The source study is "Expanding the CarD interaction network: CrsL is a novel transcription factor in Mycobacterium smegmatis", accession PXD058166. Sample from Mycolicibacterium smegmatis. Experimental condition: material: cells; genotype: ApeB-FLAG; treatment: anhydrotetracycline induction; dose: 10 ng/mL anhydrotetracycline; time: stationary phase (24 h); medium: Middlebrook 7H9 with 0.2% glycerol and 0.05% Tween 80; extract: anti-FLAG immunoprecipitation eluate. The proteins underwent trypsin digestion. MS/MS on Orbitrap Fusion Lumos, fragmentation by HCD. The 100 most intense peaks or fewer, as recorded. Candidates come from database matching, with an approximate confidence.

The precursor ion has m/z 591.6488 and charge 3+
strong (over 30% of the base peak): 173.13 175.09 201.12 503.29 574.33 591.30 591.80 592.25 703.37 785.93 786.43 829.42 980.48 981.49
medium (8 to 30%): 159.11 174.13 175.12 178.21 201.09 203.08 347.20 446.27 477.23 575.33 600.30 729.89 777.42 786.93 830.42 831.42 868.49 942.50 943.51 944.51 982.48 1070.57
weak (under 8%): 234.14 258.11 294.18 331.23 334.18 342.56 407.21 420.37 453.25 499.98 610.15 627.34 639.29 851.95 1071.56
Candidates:
  AMLERLDLQEAGVTAR, probability 0.99
Intensity explained: 66%
Bonds covered: 9 of 15
Observed mass: 1771.925 Da
Residues the ladder does not order: A1-M2, L3-D7, T14-A15
Assignments:
175.12	y1
347.20	y3
446.27	y4
503.29	y5
574.33	y6
703.37	y7
785.93	y14++
203.08	b2
829.42	b7
942.50	b8
1070.57	b9
600.30	b10++
407.21	y8-H2O++
777.42	y14-NH3++
175.09	a2
173.13	internal VT-CO
201.09	internal EA
201.12	internal VT
258.11	internal QE
174.13	internal VT-CO M+1
575.33	y6 M+1
786.43	y14++ M+1
786.93	y14++ M+2
830.42	b7 M+1
831.42	b7 M+2
943.51	b8 M+1
944.51	b8 M+2
1071.56	b9 M+1